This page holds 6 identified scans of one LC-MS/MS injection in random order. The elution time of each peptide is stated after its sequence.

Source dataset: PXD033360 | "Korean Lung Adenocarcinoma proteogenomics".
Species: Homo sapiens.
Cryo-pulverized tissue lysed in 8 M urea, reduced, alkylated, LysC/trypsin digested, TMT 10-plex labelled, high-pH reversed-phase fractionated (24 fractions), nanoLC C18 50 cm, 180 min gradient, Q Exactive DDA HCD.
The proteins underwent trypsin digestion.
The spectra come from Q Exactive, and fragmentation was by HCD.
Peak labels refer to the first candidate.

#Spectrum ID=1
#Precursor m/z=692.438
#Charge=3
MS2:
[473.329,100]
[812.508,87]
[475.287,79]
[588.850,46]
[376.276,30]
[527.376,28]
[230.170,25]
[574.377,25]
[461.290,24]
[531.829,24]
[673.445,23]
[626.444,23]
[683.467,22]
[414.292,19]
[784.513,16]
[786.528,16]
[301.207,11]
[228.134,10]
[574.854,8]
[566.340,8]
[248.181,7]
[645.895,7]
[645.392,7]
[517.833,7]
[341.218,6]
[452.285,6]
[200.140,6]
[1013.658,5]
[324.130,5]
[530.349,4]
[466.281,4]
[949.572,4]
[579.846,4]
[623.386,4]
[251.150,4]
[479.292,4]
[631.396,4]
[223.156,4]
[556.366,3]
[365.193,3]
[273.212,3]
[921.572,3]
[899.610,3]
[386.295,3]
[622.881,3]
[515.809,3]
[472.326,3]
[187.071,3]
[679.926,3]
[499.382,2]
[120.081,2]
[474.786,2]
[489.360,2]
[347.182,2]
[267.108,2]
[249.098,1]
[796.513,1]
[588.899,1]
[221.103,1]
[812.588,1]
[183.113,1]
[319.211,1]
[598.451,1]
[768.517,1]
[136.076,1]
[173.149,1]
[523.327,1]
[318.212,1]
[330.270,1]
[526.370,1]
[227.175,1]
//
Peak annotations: 376.276 -> y1+ +K[+229.1629], 473.329 -> y2+ +P, 574.377 -> y3+ +T, 673.445 -> y4+ +V, 786.528 -> y5+ +I, 899.610 -> y6+ +I, 1013.658 -> y7+ +N, 301.207 -> b1+ +[+229.1629]-A, 414.292 -> b2+ +L, 527.376 -> b3+ +L, 626.444 -> b4+ +V, 683.467 -> b5+ +G, 812.508 -> b6+ +E, 949.572 -> b7+ +H, 475.287 -> b7++, 531.829 -> b8++ +L, 588.850 -> b9++ +N, 645.392 -> b10++ +I, 556.366 -> y3-H2O+, 768.517 -> y5-H2O+, 466.281 -> b7-H2O++, 579.846 -> b9-H2O++, 273.212 -> a1+, 386.295 -> a2+, 499.382 -> a3+, 598.451 -> a4+, 784.513 -> a6+, 921.572 -> a7+, 187.071 -> GE internal, 200.140 -> LN-CO internal, 223.156 -> HL-CO internal, 227.175 -> LL internal, 228.134 -> LN internal, 249.098 -> EH-H2O internal, 251.150 -> HL internal, 267.108 -> EH internal, 324.130 -> GEH internal, 341.218 -> LNI internal, 365.193 -> HLN internal, 230.170 -> intact tag, 645.895 -> b10++ M+1
Call: [+229.1629]-ALLVGEHLNIIVTPK[+229.1629]
Assignment confidence: 99%
Elution time: 157.6 minutes

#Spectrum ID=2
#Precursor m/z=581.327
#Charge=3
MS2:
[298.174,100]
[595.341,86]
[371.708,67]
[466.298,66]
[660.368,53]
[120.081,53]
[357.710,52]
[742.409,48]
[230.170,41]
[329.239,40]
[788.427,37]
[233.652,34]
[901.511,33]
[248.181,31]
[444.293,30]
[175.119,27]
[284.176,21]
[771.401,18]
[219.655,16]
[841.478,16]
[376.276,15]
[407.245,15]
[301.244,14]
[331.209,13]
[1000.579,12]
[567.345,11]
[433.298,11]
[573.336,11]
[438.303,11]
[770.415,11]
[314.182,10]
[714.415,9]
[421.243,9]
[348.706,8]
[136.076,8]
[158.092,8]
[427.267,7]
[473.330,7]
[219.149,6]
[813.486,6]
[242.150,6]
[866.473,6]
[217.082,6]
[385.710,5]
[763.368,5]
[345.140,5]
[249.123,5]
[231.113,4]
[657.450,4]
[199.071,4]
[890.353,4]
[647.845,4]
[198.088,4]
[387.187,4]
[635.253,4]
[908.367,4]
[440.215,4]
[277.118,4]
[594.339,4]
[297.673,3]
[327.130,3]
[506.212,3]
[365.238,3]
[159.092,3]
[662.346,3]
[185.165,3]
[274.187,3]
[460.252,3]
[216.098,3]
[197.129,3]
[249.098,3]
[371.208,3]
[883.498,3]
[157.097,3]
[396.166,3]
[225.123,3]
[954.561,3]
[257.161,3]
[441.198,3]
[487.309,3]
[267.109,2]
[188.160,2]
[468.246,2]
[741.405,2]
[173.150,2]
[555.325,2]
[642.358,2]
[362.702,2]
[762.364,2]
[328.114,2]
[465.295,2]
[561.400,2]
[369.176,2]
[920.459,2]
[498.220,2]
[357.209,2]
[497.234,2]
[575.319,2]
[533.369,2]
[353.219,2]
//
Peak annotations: 175.119 -> y1+ +R, 274.187 -> y2+ +V, 331.209 -> y3+ +G, 444.293 -> y4+ +L, 573.336 -> y5+ +E, 660.368 -> y6+ +S, 788.427 -> y7+ +Q, 901.511 -> y8+ +L, 1000.579 -> y9+ +V, 329.239 -> b1+ +[+229.1629]-V, 466.298 -> b2+ +H, 233.652 -> b2++, 595.341 -> b3+ +E, 298.174 -> b3++, 742.409 -> b4+ +F, 371.708 -> b4++, 841.478 -> b5+ +V, 421.243 -> b5++, 954.561 -> b6+ +L, 158.092 -> y1-NH3+, 257.161 -> y2-NH3+, 314.182 -> y3-NH3+, 427.267 -> y4-NH3+, 555.325 -> y5-H2O+, 642.358 -> y6-H2O+, 770.415 -> y7-H2O+, 771.401 -> y7-NH3+, 385.710 -> y7-H2O++, 883.498 -> y8-H2O+, 362.702 -> b4-H2O++, 301.244 -> a1+, 438.303 -> a2+, 567.345 -> a3+, 714.415 -> a4+, 813.486 -> a5+, 157.097 -> GV internal, 198.088 -> QS-H2O internal, 199.071 -> SE-H2O internal, 216.098 -> QS internal, 217.082 -> SE internal, 242.150 -> LQ internal, 249.098 -> HE-H2O internal, 249.123 -> EF-CO internal, 267.109 -> HE internal, 277.118 -> EF internal, 327.130 -> QSE-H2O internal, 345.140 -> QSE internal, 387.187 -> SELG internal, 120.081 -> immonium F, 230.170 -> intact tag
Call: [+229.1629]-VHEFVLQSELGVR
Assignment confidence: 90%
Elution time: 140.6 minutes

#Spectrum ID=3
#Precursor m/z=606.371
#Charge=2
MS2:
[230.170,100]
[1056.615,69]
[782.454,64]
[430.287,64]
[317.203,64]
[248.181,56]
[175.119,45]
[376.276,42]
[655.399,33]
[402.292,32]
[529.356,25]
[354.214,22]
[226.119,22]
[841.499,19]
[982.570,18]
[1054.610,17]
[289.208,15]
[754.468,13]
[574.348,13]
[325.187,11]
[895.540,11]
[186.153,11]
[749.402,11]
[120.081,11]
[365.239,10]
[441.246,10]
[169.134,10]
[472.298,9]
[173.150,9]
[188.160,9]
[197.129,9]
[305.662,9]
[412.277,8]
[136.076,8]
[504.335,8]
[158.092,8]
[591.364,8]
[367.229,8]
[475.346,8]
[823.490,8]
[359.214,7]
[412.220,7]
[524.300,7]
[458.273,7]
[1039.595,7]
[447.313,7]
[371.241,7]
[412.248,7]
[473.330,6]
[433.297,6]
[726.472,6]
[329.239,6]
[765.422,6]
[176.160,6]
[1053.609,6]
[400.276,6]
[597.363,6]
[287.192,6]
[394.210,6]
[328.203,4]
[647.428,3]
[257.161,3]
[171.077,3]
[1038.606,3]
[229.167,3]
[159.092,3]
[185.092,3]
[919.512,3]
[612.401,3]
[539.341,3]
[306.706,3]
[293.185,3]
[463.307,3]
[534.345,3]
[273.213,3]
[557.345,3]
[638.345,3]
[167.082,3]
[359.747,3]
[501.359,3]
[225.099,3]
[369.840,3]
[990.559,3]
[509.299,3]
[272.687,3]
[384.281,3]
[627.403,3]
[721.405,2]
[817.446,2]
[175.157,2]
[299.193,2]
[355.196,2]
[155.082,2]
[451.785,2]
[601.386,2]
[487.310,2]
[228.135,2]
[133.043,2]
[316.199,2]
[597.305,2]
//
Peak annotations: 175.119 -> y1+ +R, 371.241 -> y3+ +PV, 458.273 -> y4+ +S, 557.345 -> y5+ +V, 782.454 -> y7+ +PQ, 895.540 -> y8+ +I, 317.203 -> b1+ +[+229.1629]-S, 430.287 -> b2+ +I, 655.399 -> b4+ +PQ, 754.468 -> b5+ +V, 841.499 -> b6+ +S, 158.092 -> y1-NH3+, 257.161 -> y2-NH3+, 354.214 -> y3-NH3+, 441.246 -> y4-NH3+, 765.422 -> y7-NH3+, 412.277 -> b2-H2O+, 823.490 -> b6-H2O+, 289.208 -> a1+, 402.292 -> a2+, 627.403 -> a4+, 726.472 -> a5+, 597.363 -> parent-H2O++, 325.187 -> PQV internal, 412.220 -> PQVS internal, 230.170 -> intact tag
Call: [+229.1629]-SIPQVSPVR
Assignment confidence: 99%
Elution time: 117.5 minutes

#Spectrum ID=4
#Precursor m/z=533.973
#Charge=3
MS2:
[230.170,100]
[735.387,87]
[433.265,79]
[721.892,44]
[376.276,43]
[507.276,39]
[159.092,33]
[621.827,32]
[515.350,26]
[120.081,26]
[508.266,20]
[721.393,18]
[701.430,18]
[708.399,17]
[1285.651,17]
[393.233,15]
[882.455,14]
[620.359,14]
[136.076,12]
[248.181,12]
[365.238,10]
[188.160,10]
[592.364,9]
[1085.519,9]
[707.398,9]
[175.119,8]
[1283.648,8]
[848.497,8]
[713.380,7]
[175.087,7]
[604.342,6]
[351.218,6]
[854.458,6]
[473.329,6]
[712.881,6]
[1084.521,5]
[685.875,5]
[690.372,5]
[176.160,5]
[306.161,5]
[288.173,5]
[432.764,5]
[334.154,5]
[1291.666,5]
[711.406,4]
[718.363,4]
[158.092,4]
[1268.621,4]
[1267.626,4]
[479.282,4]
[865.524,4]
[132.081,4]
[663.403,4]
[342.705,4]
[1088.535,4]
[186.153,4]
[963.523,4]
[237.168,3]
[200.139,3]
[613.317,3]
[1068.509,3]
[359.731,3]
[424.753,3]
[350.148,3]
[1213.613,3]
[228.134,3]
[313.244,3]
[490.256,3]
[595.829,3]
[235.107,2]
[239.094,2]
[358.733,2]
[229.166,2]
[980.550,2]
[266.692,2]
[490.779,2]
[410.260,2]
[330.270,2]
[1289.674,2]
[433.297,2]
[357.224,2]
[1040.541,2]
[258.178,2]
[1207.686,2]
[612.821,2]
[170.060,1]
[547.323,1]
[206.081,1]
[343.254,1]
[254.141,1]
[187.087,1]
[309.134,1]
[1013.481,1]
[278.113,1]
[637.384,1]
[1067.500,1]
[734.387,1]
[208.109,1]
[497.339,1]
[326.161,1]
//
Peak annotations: 376.276 -> y1+ +K[+229.1629], 266.692 -> y2++ +R, 359.731 -> y3++ +W, 865.524 -> y4+ +F, 433.265 -> y4++, 980.550 -> y5+ +D, 490.779 -> y5++, 547.323 -> y6++ +L, 1207.686 -> y7+ +N, 604.342 -> y7++, 393.233 -> b1+ +[+229.1629]-Y, 507.276 -> b2+ +N, 620.359 -> b3+ +L, 735.387 -> b4+ +D, 882.455 -> b5+ +F, 612.821 -> b7++ +WR, 515.350 -> y2-NH3+, 258.178 -> y2-NH3++, 701.430 -> y3-NH3+, 351.218 -> y3-NH3++, 848.497 -> y4-NH3+, 424.753 -> y4-NH3++, 963.523 -> y5-NH3+, 595.829 -> y7-NH3++, 718.363 -> b4-NH3+, 365.238 -> a1+, 479.282 -> a2+, 592.364 -> a3+, 854.458 -> a5+, 200.139 -> NL-CO internal, 228.134 -> NL internal, 306.161 -> FW-CO internal, 334.154 -> FW internal, 490.256 -> FWR internal, 120.081 -> immonium F, 136.076 -> immonium Y, 159.092 -> immonium W, 230.170 -> intact tag
Call: [+229.1629]-YNLDFWRK[+229.1629]
Assignment confidence: 99%
Elution time: 149.5 minutes

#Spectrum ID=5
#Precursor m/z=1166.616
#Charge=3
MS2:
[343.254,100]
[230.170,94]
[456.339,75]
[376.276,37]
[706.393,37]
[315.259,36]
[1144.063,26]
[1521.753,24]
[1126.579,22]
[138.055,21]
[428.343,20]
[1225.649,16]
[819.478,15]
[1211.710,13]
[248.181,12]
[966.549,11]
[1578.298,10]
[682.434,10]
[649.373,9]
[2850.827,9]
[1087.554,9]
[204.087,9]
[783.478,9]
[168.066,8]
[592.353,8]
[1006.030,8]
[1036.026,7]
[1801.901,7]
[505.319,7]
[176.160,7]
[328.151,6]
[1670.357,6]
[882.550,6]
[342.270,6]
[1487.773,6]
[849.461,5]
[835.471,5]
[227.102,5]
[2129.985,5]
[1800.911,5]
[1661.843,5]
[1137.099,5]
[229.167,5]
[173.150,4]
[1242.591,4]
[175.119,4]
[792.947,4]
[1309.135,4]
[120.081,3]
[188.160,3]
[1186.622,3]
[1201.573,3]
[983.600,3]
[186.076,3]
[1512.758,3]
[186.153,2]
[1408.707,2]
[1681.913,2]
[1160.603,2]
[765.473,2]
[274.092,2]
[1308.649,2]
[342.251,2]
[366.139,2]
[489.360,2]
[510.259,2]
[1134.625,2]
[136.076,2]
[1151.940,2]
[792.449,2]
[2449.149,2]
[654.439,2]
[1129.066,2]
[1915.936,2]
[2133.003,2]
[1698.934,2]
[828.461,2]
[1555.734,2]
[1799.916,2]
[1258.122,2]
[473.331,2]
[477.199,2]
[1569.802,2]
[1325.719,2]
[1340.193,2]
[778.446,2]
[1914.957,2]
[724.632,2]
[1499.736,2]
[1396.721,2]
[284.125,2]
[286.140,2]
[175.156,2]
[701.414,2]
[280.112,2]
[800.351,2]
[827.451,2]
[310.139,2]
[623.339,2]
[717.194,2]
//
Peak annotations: 376.276 -> y1+ +K[+229.1629], 505.319 -> y2+ +E, 592.353 -> y3+ +S, 649.373 -> y4+ +G, 706.393 -> y5+ +G, 819.478 -> y6+ +L, 966.549 -> y7+ +F, 1126.579 -> y8+ +C[+57.0215], 1225.649 -> y9+ +V, 1487.773 -> y11+ +YV, 1800.911 -> y14+ +PSE, 1914.957 -> y15+ +N, 1036.026 -> y16++ +R, 1144.063 -> y18++ +SE, 1201.573 -> y19++ +D, 1258.122 -> y20++ +I, 1308.649 -> y21++ +T, 1408.707 -> y23++ +TV, 1521.753 -> y25++ +PE, 1578.298 -> y26++ +L, 343.254 -> b1+ +[+229.1629]-L, 456.339 -> b2+ +L, 682.434 -> b4+ +PE, 783.478 -> b5+ +T, 882.550 -> b6+ +V, 983.600 -> b7+ +T, 1211.710 -> b9+ +ID, 792.449 -> b12++ +SER, 849.461 -> b13++ +N, 1006.030 -> b16++ +PSE, 1087.554 -> b17++ +Y, 1137.099 -> b18++ +V, 1186.622 -> b19++ +V, 1340.193 -> b21++ +C[+57.0215]F, 1396.721 -> b22++ +L, 1512.758 -> y25-H2O++, 1569.802 -> y26-NH3++, 765.473 -> b5-H2O+, 315.259 -> a1+, 428.343 -> a2+, 654.439 -> a4+, 1160.603 -> parent-H2O+++, 227.102 -> PE internal, 310.139 -> PET-H2O internal, 328.151 -> PET internal, 477.199 -> PSEY internal, 120.081 -> immonium F, 136.076 -> immonium Y, 230.170 -> intact tag, 792.947 -> b12++ M+1, 1801.901 -> y14+ M+1
Call: [+229.1629]-LLPETVTIDSERNPSEYVVC[+57.0215]FLGGSEK[+229.1629]
Assignment confidence: 99%
Elution time: 173.2 minutes

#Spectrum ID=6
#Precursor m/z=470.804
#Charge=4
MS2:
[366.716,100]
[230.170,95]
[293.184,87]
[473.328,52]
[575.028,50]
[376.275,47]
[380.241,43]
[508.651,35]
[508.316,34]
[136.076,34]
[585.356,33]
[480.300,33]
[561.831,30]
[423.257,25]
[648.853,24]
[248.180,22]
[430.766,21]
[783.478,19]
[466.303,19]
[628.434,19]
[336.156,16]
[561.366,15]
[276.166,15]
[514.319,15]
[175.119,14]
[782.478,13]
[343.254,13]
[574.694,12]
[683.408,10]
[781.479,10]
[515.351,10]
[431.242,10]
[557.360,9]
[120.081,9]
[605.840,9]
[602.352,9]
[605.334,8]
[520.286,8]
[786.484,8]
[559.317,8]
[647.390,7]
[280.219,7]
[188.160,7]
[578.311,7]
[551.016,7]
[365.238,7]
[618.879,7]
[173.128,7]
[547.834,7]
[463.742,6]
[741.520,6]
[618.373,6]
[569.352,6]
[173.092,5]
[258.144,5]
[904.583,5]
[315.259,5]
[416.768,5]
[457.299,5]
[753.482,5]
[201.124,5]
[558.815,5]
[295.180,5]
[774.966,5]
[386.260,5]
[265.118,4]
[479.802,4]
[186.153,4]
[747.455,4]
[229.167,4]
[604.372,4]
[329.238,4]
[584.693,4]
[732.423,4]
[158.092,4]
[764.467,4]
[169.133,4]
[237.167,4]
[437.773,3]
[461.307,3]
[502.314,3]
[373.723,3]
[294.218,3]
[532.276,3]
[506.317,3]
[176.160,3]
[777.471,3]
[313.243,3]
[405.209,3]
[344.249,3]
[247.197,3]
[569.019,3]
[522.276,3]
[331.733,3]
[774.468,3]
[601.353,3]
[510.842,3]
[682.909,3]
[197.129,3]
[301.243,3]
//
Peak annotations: 376.275 -> y1+ +K[+229.1629], 461.307 -> y5++, 510.842 -> y6++ +V, 561.366 -> y7++ +T, 618.879 -> y8++ +D, 647.390 -> y9++ +G, 294.218 -> b1++ +[+229.1629]-K[+229.1629], 380.241 -> b3++ +GD, 430.766 -> b4++ +T, 480.300 -> b5++ +V, 561.831 -> b6++ +Y, 618.373 -> b7++ +I, 502.314 -> b9+++ +LR, 515.351 -> y2-NH3+, 628.434 -> y3-NH3+, 741.520 -> y4-NH3+, 904.583 -> y5-NH3+, 466.303 -> parent-H2O++++, 136.076 -> immonium Y, 230.170 -> intact tag
Call: [+229.1629]-K[+229.1629]GDTVYILRK[+229.1629]
Assignment confidence: 99%
Elution time: 114.6 minutes